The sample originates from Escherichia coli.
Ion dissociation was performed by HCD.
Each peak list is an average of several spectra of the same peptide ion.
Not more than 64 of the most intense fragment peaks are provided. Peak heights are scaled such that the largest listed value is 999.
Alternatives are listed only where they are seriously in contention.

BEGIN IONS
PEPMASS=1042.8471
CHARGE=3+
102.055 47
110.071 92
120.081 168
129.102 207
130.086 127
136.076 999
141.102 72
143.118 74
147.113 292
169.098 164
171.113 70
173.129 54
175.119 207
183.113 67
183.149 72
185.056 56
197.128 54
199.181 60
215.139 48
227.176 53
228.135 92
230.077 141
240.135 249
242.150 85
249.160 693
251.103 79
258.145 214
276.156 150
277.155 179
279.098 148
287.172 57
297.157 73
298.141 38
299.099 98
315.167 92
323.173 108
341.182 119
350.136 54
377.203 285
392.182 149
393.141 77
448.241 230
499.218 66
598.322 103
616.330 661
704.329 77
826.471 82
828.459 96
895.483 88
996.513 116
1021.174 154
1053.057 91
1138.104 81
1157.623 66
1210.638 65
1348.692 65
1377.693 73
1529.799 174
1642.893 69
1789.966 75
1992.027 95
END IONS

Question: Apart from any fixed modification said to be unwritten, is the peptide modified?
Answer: No modifications to list.

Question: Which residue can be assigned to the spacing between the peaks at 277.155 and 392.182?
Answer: Peak-to-peak difference 115.027; matches aspartate (D), residue mass 115.027.

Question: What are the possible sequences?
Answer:
* IYDNSDGSGLLSDFISERPFSPLPAATEK (very high)

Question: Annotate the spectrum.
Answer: 136.076 is Imm-Y | 249.160 is a(2) | 616.330 is y(6) | 147.113 is y(1) | 377.203 is y(3) | 240.135 is int(PAA) | 448.241 is y(4) | 258.145 is y(2)-18 | 129.102 is y(1)-18 | 277.155 is b(2) | 1529.799 is y(14) | 120.081 is Imm-F | 169.098 is int(PA) | 276.156 is y(2) | 392.182 is b(3) | 279.098 is int(YD) | 230.077 is int(DN) | 130.086 is y(1)-17 | 341.182 is int(PAAT) | 996.513 is y(18)^2+ | 598.322 is y(6)-18 | 1992.027 is y(18) | 315.167 is int(GSGL) | 1053.057 is y(19)^2+ | 895.483 is y(16)^2+ | 826.471 is y(8) | 1138.104 is y(21)^2+ | 251.103 is int(YD-28) | 393.141 is int(YDN) | 1789.966 is y(16) | 143.118 is int(GL-28) | 141.102 is int(PA-28) | 171.113 is int(GL) | 1642.893 is y(15) | 1157.623 is y(11) | 199.181 is int(LL-28) | 350.136 is int(SDF) | 227.176 is int(LL) | 102.055 is Imm-E

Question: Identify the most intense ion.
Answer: The signal at m/z 136.076 corresponds to Imm-Y, namely the immonium ion of tyrosine.